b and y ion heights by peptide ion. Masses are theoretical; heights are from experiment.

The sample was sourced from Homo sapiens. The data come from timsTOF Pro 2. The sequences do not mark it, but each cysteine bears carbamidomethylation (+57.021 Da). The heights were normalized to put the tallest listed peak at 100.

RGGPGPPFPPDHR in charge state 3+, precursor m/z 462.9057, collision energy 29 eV
(425.23,100) "b5" | (621.31,85) "y5" | (524.26,48) "y4" | (271.15,47) "b3" |
(865.43,45) "y7" | (311.16,41) "y5++" | (312.18,38) "y2" | (368.20,34) "b4" |
(587.29,33) "y11++" | (619.33,30) "b7" | (863.45,27) "b9" | (522.28,26) "b6" |
(768.38,25) "y6" | (766.40,25) "b8"

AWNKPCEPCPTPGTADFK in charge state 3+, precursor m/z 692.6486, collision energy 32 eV
(443.70,100) "b7++" | (595.78,100) "y11++" | (372.17,82) "b3" | (735.37,82) "y7" |
(368.19,67) "y7++" | (294.18,63) "y2" | (852.89,56) "y15++" | (467.24,52) "y9++" |
(886.39,52) "b7" | (933.47,46) "y9" | (909.91,41) "y16++" | (836.41,29) "y8" |
(1143.47,19) "b9" | (258.12,19) "b2"

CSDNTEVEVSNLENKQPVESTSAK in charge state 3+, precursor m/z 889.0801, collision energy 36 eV
(594.81,100) "y11++" | (578.19,93) "b5" | (363.10,87) "b3" | (1034.41,71) "b9" |
(930.47,65) "y17++" | (980.01,62) "y18++" | (493.26,55) "y5" | (772.90,51) "y14++" |
(865.95,50) "y16++" | (707.23,47) "b6" | (1095.05,45) "y20++" | (818.43,44) "y8" |
(816.42,42) "y15++" | (477.14,41) "b4" | (806.30,39) "b7"

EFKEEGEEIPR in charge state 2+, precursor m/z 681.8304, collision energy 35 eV
(700.36,100) "y6" | (829.41,99) "y7" | (663.30,65) "b5" | (958.45,60) "y8" |
(534.26,45) "b4" | (1086.54,39) "y9" | (720.32,37) "b6" | (1091.49,30) "b9" |
(272.17,29) "y2" | (514.30,29) "y4"

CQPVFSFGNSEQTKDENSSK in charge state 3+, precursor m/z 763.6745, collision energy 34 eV
(1000.96,100) "y18++" | (289.10,65) "b2" | (902.90,57) "y16++" | (435.22,42) "y4" |
(485.22,40) "b4" | (632.29,38) "b5" | (626.79,37) "y11++" | (829.37,37) "y15++" |
(1423.63,35) "y13" | (1253.53,28) "b11" | (719.32,27) "b6" | (785.85,25) "y14++" |
(679.29,23) "y6" | (807.38,23) "y7" | (564.26,16) "y5" | (908.43,13) "y8"

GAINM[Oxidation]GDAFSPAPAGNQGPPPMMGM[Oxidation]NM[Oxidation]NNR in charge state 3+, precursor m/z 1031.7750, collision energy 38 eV
(503.23,100) "b5" | (973.41,78) "y18++" | (739.80,77) "y13++" | (868.34,48) "y7" |
(1077.47,47) "b11" | (893.38,46) "b9" | (1373.62,43) "b15" | (980.41,36) "b10" |
(1008.93,36) "y19++" | (1130.42,35) "y9" | (560.25,34) "b6" | (711.29,34) "y12++" |
(664.28,31) "y5" | (550.24,25) "y4" | (746.31,24) "b8" | (242.15,22) "b3" |
(675.28,22) "b7" | (1148.50,18) "b12" | (1227.47,17) "y10" | (1421.58,14) "y12"

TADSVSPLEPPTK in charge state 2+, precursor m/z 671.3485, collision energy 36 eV
(288.12,100) "b3" | (442.27,95) "y4" | (571.31,90) "y5" | (781.45,78) "y7" |
(684.39,74) "y6" | (868.48,74) "y8" | (561.25,45) "b6" | (1169.60,44) "y11" |
(1054.58,29) "y10" | (900.43,24) "b9"

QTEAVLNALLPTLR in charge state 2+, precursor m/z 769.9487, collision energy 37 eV
(1053.59,100) "b10" | (430.19,99) "b4" | (599.39,83) "y5" | (783.51,81) "y7" |
(712.47,80) "y6" | (897.55,75) "y8" | (529.26,73) "b5" | (1010.64,73) "y9" |
(486.30,55) "y4" | (940.51,37) "b9" | (1109.70,29) "y10" | (1180.74,26) "y11"

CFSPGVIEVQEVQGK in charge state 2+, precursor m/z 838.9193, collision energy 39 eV
(648.28,100) "b6" | (395.14,89) "b3" | (1282.70,89) "y12" | (308.11,72) "b2" |
(688.36,63) "y6" | (431.26,60) "y4" | (1185.65,59) "y11" | (761.37,50) "b7" |
(560.30,46) "y5" | (989.48,42) "b9" | (332.19,41) "y3" | (1029.56,39) "y9" |
(916.47,35) "y8" | (787.43,33) "y7" | (890.41,30) "b8" | (1128.63,27) "y10" |
(1369.73,22) "y13"

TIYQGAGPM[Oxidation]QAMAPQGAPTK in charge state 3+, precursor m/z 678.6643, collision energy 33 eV
(769.42,100) "y8" | (691.34,62) "b7" | (698.38,61) "y7" | (634.32,58) "b6" |
(935.43,46) "b9" | (345.21,41) "y3"